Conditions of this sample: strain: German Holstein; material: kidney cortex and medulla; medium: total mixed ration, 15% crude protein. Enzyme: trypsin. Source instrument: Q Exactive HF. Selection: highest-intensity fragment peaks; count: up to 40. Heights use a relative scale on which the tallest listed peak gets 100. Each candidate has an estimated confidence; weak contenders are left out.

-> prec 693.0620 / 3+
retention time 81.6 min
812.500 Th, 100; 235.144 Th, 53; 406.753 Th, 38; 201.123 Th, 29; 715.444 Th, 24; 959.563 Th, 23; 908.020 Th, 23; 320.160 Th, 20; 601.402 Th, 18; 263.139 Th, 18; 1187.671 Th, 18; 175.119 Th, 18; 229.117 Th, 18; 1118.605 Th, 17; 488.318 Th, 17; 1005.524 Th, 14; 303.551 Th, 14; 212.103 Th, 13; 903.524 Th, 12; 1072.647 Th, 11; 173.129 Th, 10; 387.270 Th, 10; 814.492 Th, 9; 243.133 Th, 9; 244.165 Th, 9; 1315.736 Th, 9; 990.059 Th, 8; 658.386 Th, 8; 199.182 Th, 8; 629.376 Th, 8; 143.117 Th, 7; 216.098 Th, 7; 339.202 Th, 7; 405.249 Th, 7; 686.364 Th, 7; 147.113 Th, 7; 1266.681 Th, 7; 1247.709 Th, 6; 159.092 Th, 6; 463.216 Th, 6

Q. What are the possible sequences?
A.
* VYGLESLKDLFPNLTVIR - 99%

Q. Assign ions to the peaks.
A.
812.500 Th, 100 [y7]; 235.144 Th, 53 [a2]; 406.753 Th, 38 [y7(2+)]; 201.123 Th, 29 [int(SL)]; 715.444 Th, 24 [y6]; 959.563 Th, 23 [y8]; 908.020 Th, 23 [y16(2+)]; 320.160 Th, 20 [b3]; 601.402 Th, 18 [y5]; 263.139 Th, 18 [b2]; 1187.671 Th, 18 [y10]; 175.119 Th, 18 [y1]; 229.117 Th, 18 [int(DL)]; 1118.605 Th, 17 [b10]; 488.318 Th, 17 [y4]; 1005.524 Th, 14 [b9]; 303.551 Th, 14 [n/a]; 212.103 Th, 13 [int(PN)]; 903.524 Th, 12 [n/a]; 1072.647 Th, 11 [y9]; 173.129 Th, 10 [int(SL-CO)]; 387.270 Th, 10 [y3]; 814.492 Th, 9 [n/a]; 243.133 Th, 9 [int(LE)]; 244.165 Th, 9 [n/a]; 1315.736 Th, 9 [n/a]; 990.059 Th, 8 [n/a]; 658.386 Th, 8 [y11(2+)]; 199.182 Th, 8 [n/a]; 629.376 Th, 8 [n/a]; 143.117 Th, 7 [n/a]; 216.098 Th, 7 [n/a]; 339.202 Th, 7 [n/a]; 405.249 Th, 7 [n/a]; 686.364 Th, 7 [n/a]; 147.113 Th, 7 [n/a]; 1266.681 Th, 7 [n/a]; 1247.709 Th, 6 [n/a]; 159.092 Th, 6 [n/a]; 463.216 Th, 6 [int(YGLE)]